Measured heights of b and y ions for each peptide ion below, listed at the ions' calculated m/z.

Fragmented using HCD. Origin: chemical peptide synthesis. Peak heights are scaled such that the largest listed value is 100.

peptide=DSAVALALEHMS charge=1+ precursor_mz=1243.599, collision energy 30
- 237.090|4 (y2+)
- 274.103|19 (b3+)
- 373.172|27 (b4+)
- 374.149|100 (y3+)
- 444.209|55 (b5+)
- 503.192|35 (y4+)
- 557.293|54 (b6+)
- 616.276|35 (y5+)
- 628.330|86 (b7+)
- 687.313|37 (y6+)
- 741.414|29 (b8+)
- 800.397|19 (y7+)
- 870.457|30 (b9+)
- 871.434|19 (y8+)
- 970.503|6 (y9+)
- 1007.516|62 (b10+)
- 1128.572|8 (y11+)
- 1138.556|31 (b11+)

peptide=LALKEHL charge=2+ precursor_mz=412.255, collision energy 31
- 132.102|13 (y1+)
- 185.128|61 (b2+)
- 269.161|100 (y2+)
- 320.195|24 (y5++)
- 355.713|64 (y6++)
- 398.203|49 (y3+)
- 526.298|85 (y4+)
- 555.350|7 (b5+)
- 639.382|79 (y5+)
- 692.409|25 (b6+)
- 710.420|76 (y6+)

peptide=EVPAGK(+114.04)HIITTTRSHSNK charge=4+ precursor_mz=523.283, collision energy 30
- 147.113|3 (y1+)
- 229.118|6 (b2+)
- 261.156|1 (y2+)
- 348.188|1 (y3+)
- 465.741|1 (y8++)
- 516.265|6 (y9++)
- 546.301|2 (y13+++)
- 565.308|9 (y14+++)
- 572.279|1 (y5+)
- 572.807|10 (y10++)
- 588.987|11 (y15+++)
- 621.338|100 (y16+++)
- 629.349|5 (y11++)
- 697.879|5 (y12++)
- 728.380|1 (y6+)
- 847.458|4 (y14++)
- 882.977|3 (y15++)
- 1031.523|2 (y9+)

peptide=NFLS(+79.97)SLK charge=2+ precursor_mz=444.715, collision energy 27
- 147.113|40 (y1+)
- 260.197|41 (y2+)
- 262.119|41 (b2+)
- 314.159|9 (y5++)
- 375.203|18 (b3+)
- 387.694|10 (y6++)
- 514.227|62 (y4+)
- 627.311|100 (y5+)
- 774.380|12 (y6+)

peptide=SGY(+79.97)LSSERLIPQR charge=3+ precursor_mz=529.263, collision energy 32
- 145.061|15 (b2+)
- 175.119|9 (y1+)
- 200.619|2 (y3++)
- 303.178|1 (y2+)
- 388.090|36 (b3+)
- 391.753|8 (y6++)
- 400.230|38 (y3+)
- 456.275|3 (y7++)
- 480.695|4 (b8++)
- 499.791|21 (y8++)
- 501.174|3 (b4+)
- 513.314|5 (y4+)
- 537.237|3 (b9++)
- 543.307|93 (y9++)
- 599.849|100 (y10++)
- 626.398|4 (y5+)
- 721.364|69 (y11++)
- 749.874|56 (y12++)
- 960.382|1 (b8+)
- 1073.466|2 (b9+)

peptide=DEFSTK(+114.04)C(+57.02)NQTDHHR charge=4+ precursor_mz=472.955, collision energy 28
- 156.593|2 (y2++)
- 175.119|16 (y1+)
- 225.122|17 (y3++)
- 245.077|82 (b2+)
- 282.635|2 (y4++)
- 312.178|16 (y2+)
- 333.159|6 (y5++)
- 356.486|2 (y8+++)
- 392.145|8 (b3+)
- 397.189|5 (y6++)
- 437.199|13 (y9+++)
- 449.237|21 (y3+)
- 454.210|29 (y7++)
- 470.881|30 (y10+++)
- 479.177|3 (b4+)
- 499.892|51 (y11+++)
- 534.225|85 (y8++)
- 548.915|100 (y12+++)
- 564.264|14 (y4+)
- 655.294|31 (y9++)
- 665.311|22 (y5+)
- 705.818|46 (y10++)
- 749.334|51 (y11++)
- 793.370|5 (y6+)
- 907.413|3 (y7+)
- 1067.444|2 (y8+)

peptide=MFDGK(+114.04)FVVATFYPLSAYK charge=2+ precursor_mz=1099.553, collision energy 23
- 310.176|7 (y2+)
- 381.213|8 (y3+)
- 468.245|9 (y4+)
- 678.382|58 (y6+)
- 693.302|49 (b5+)
- 840.371|37 (b6+)
- 841.445|37 (y7+)
- 902.985|15 (y15++)
- 939.439|76 (b7+)
- 960.499|14 (y16++)
- 988.514|23 (y8+)
- 1034.033|6 (y17++)
- 1038.508|69 (b8+)
- 1089.562|66 (y9+)
- 1109.545|45 (b9+)
- 1160.599|100 (y10+)
- 1210.593|16 (b10+)
- 1259.667|66 (y11+)
- 1357.661|16 (b11+)
- 1358.735|42 (y12+)
- 1505.804|38 (y13+)
- 1520.724|30 (b12+)

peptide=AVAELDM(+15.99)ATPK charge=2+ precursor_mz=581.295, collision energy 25
- 147.113|2 (y1+)
- 171.113|52 (b2+)
- 242.150|19 (b3+)
- 244.166|30 (y2+)
- 345.213|8 (y3+)
- 371.193|13 (b4+)
- 396.202|6 (y7++)
- 416.250|3 (y4+)
- 460.723|2 (y8++)
- 484.277|4 (b5+)
- 496.242|26 (y9++)
- 545.776|4 (y10++)
- 563.286|6 (y5+)
- 678.313|31 (y6+)
- 791.397|43 (y7+)
- 817.376|2 (b8+)
- 918.424|7 (b9+)
- 920.439|31 (y8+)
- 991.477|100 (y9+)

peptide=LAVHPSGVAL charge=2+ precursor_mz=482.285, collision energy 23
- 132.102|80 (y1+)
- 185.128|9 (b2+)
- 203.139|83 (y2+)
- 331.685|2 (b7++)
- 381.219|14 (b8++)
- 416.737|26 (b9++)
- 421.256|15 (b4+)
- 543.314|6 (y6+)
- 605.341|1 (b6+)
- 662.362|10 (b7+)
- 680.373|2 (y7+)
- 761.430|100 (b8+)
- 779.441|9 (y8+)
- 832.468|95 (b9+)
- 850.478|5 (y9+)

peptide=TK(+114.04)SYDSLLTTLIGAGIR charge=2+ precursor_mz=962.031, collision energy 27
- 175.119|7 (y1+)
- 288.203|3 (y2+)
- 344.193|57 (b2+)
- 345.224|13 (y3+)
- 416.262|6 (y4+)
- 431.225|28 (b3+)
- 473.283|65 (y5+)
- 586.367|28 (y6+)
- 594.288|10 (b4+)
- 699.451|19 (y7+)
- 709.315|21 (b5+)
- 796.347|11 (b6+)
- 800.499|32 (y8+)
- 901.547|78 (y9+)
- 909.431|28 (b7+)
- 911.507|12 (y16++)
- 1014.631|64 (y10+)
- 1022.515|31 (b8+)
- 1123.563|12 (b9+)
- 1127.715|26 (y11+)
- 1214.747|45 (y12+)
- 1224.611|6 (b10+)
- 1329.774|40 (y13+)
- 1337.695|10 (b11+)
- 1450.779|19 (b12+)
- 1492.837|32 (y14+)
- 1507.800|2 (b13+)
- 1579.869|100 (y15+)